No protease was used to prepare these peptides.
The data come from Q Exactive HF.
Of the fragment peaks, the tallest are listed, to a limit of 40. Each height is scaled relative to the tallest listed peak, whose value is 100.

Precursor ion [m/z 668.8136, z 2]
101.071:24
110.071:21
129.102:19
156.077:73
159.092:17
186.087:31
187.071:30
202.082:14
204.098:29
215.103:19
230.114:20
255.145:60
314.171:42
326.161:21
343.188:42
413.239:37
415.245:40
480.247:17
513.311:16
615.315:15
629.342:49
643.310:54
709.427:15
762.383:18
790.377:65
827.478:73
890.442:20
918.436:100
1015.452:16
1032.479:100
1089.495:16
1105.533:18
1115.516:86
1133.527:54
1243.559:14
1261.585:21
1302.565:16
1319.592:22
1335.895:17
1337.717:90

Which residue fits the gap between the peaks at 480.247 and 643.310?
Observed difference: 163.063. Matching residue: tyrosine (Y). Residue mass: 163.063.

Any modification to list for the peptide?
None to report.

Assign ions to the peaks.
101.071 immonium Q, 110.071 immonium H, 159.092 immonium W, 186.087 y2-18, 187.071 y2-17, 204.098 y2, 230.114 TQ internal, 326.161 b2-17, 343.188 b2, 480.247 b3, 615.315 a4, 643.310 b4, 762.383 a5, 790.377 b5, 890.442 a6, 918.436 b6, 1015.452 b7-17, 1032.479 b7, 1105.533 a8, 1115.516 b8-18, 1133.527 b8, 1261.585 b9

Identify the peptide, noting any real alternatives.
WRHYFQNTQG (0.99)

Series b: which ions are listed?
b2, b3, b4, b5, b6, b7, b8 and b9.